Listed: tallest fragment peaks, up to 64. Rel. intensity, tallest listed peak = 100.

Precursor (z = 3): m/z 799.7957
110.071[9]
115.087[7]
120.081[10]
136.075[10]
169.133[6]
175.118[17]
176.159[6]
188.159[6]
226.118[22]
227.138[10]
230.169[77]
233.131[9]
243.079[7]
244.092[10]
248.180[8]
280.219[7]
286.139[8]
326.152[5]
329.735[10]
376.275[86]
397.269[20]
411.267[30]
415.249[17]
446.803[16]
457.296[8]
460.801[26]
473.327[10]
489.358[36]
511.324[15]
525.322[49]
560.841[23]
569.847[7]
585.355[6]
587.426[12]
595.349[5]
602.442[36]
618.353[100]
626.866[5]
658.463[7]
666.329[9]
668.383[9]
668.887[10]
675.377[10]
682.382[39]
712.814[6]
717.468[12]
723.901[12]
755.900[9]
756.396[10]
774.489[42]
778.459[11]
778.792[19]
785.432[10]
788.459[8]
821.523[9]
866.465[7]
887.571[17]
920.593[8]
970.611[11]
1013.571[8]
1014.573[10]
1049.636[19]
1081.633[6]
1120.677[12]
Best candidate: [+229.1629]-K[+229.1629]AYVEAN[+0.9840]QM[+15.9949]LGDLIK[+229.1629] - 95%
PTMs: a TMT 6/10/11-plex tag on the N-terminus, a TMT 6/10/11-plex tag on K1, deamidation on N7, oxidation on M9 and a TMT 6/10/11-plex tag on K15
Formula: C99[13C]12H184N21[15N]3O31S
Precursor error: +2.5 ppm
Intensity explained: 68%
Cleavages seen: 14 of 14
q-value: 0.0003
Observed mass: 2396.365 Da
Order not fixed by the main ion series: none
Marked peaks: 136.075 = imm(Y) | 230.169 = cleaved tag | 244.092 = internal-N[+0.9840]Q | 286.139 = internal-LGD | 329.735 = b2^2 | 376.275 = y1 | 411.267 = b3^2 | 460.801 = b4^2 | 489.358 = y2 | 525.322 = b5^2 | 560.841 = b6^2 | 587.426 = b1 | 602.442 = y3 | 618.353 = b7^2 | 658.463 = b2 | 682.382 = b8^2 | 717.468 = y4 | 755.900 = b9^2 | 756.396 = b9^2 M+1 | 774.489 = y5 | 778.459 = parent-CH4SO^3 | 778.792 = parent-CH4SO^3 M+1 | 821.523 = b3 | 887.571 = y6 | 920.593 = b4 | 970.611 = y7-CH4SO | 1049.636 = b5 | 1120.677 = b6

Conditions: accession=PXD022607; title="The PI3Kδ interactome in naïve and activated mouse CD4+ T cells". The biological source of the sample is Mus musculus. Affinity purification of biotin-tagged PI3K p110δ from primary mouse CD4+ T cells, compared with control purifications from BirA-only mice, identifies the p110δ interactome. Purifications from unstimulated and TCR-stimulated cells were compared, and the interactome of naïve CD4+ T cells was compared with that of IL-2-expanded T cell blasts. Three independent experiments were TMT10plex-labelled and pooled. The sample: material: CD4+ T cell blasts; extract: streptavidin affinity purification; mixed: p110δ-AviTag vs control pull-down, unstimulated vs TCR-stimulated. Protease used: trypsin. The instrument in this experiment was Q Exactive Plus; ions were fragmented by HCD.